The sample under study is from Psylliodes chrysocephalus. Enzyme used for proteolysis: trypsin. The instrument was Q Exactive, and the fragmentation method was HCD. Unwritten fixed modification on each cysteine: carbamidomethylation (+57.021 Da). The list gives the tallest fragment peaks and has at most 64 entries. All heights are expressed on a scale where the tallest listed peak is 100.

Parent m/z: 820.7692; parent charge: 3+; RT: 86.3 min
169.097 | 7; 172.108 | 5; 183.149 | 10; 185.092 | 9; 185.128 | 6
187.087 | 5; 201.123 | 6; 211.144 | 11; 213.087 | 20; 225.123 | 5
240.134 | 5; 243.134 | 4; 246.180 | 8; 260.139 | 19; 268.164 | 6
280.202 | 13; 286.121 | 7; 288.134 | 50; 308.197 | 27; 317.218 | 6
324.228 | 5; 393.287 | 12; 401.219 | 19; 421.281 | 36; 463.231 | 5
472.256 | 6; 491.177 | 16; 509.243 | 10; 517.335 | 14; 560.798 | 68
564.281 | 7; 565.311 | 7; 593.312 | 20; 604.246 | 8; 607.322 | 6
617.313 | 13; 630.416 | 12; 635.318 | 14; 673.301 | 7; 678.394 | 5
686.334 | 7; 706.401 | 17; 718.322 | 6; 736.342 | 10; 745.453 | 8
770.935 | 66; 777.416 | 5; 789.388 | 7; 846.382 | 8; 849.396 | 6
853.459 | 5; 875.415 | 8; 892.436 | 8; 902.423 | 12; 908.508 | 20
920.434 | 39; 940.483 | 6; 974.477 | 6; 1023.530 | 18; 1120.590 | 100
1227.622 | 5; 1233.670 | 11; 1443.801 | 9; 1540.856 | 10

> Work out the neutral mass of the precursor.
2459.286 Da, obtained as 3 × (m/z − 1.00728).

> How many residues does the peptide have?
Peptide length = 22 residues.

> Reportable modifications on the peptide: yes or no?
No modification to report.

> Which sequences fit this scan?
TWLYAPGMPPIIPDYDISLAVK (confidence 0.99)

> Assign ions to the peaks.
246.180: y2+ +VK
317.218: y3+ +A
517.335: y5+ +SL
630.416: y6+ +I
908.508: y8+ +YD
1023.530: y9+ +D
1120.590: y10+ +P
560.798: y10++
1233.670: y11+ +I
1443.801: y13+ +PI
1540.856: y14+ +P
770.935: y14++
288.134: b2+ +TW
401.219: b3+ +L
564.281: b4+ +Y
635.318: b5+ +A
789.388: b7+ +PG
920.434: b8+ +M
1227.622: b11+ +PPI
617.313: b5-H2O+
902.423: b8-H2O+
260.139: a2+
607.322: a5+
892.436: a8+
169.097: AP internal
183.149: PI-CO internal
185.092: PD-CO internal
185.128: LA internal
201.123: IS internal
211.144: PI internal
213.087: PD internal
286.121: PGM internal
308.197: PPI internal
324.228: PII internal
421.281: PPII internal
463.231: WLY internal
491.177: PDYD internal
593.312: PGMPPI internal

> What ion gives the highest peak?
m/z: 1120.590 | Ion: y10+ | Description: the last 10 residues (PDYDISLAVK), charge 1+

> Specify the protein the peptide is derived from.
Peptidase M1 leukotriene A4 hydrolase/aminopeptidase C-terminal domain-containing protein (PSYICH_LOCUS8474, A0A9P0GG77), residues 475 to 496.

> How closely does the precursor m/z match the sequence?
From the calculated m/z, 820.7676, an error of +1.9 ppm follows.

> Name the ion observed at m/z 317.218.
The signal at m/z 317.218 is annotated y3+: the last 3 residues (AVK), charge 1+.